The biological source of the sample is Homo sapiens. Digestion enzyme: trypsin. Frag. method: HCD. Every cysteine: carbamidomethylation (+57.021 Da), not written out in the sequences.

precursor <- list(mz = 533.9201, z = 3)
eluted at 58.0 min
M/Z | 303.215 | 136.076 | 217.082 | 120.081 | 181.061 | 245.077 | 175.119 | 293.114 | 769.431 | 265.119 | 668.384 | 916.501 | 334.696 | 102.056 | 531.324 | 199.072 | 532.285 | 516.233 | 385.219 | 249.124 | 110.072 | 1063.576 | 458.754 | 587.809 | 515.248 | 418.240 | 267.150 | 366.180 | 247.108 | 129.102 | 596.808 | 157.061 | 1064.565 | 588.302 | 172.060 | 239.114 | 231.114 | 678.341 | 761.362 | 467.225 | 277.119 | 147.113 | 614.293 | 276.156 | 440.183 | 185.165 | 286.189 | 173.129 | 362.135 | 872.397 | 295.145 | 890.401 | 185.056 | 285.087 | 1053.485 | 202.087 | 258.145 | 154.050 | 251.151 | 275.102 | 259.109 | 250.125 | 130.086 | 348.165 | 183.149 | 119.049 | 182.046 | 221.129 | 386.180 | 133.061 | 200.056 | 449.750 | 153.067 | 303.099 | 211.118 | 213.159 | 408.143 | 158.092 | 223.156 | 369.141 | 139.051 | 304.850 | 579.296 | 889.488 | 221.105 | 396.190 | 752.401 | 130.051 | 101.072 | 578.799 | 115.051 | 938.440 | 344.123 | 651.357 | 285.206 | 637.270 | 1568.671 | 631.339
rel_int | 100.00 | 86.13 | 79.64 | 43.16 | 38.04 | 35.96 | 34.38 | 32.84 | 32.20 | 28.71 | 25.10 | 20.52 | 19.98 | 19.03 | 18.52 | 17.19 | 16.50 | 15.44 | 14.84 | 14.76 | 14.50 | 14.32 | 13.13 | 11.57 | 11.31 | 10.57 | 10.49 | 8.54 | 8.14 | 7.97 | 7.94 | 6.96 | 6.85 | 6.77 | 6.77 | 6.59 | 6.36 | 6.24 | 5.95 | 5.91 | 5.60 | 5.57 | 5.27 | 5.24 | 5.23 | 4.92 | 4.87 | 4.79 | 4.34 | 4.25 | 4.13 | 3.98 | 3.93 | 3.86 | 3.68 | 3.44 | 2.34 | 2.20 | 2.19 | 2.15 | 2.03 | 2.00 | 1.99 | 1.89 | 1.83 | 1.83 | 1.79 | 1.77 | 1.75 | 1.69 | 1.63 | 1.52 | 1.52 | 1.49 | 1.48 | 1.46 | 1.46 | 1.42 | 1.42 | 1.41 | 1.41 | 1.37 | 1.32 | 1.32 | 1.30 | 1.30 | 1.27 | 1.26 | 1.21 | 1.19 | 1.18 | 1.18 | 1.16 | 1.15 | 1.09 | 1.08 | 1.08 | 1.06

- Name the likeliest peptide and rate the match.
  DEYEFFTHLDKR
Confidence in the match: secure, 99%

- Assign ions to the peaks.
  y2 303.22; immonium Y 136.08; a2 217.08; immonium F 120.08; b2 245.08; y1 175.12; int(EY) 293.11; y6 769.43; int(EY-CO) 265.12; y5 668.38; y7 916.50; y5++ 334.70; immonium E 102.06; y4 531.32; y8++ 532.29; y6++ 385.22; int(FT) 249.12; immonium H 110.07; y8 1063.58; y7++ 458.75; y9-H2O++ 587.81; y3 418.24; int(FF-CO) 267.15; int(HLD) 366.18; y9++ 596.81; y9-NH3++ 588.30; int(TH) 239.11; int(FT-H2O) 231.11; y10++ 678.34; int(THLD) 467.23; int(EF) 277.12; int(YEF) 440.18; y2-NH3 286.19; int(FF) 295.15; int(HL) 251.15; int(EY-H2O) 275.10; int(EF-H2O) 259.11; int(FT-CO) 221.13; int(FTH) 386.18; y7-H2O++ 449.75; int(TH-CO) 211.12; b3 408.14; y1-NH3 158.09; int(HL-CO) 223.16; int(TH-H2O) 221.11; int(FFT) 396.19; y6-NH3 752.40; y5-NH3 651.36; y2-H2O 285.21

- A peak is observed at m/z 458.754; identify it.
  Peak m/z 458.754 -> y7++: the last 7 residues (FTHLDKR), charge 2+.

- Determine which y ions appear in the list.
  y1, y2, y3, y4, y5, y6, y7, y8, y9 and y10.

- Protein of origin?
  Phenylalanine-4-hydroxylase (PAH, P00439), residues 75 to 86.

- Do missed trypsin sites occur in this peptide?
  Cleavage did not occur after K11; the total is 1.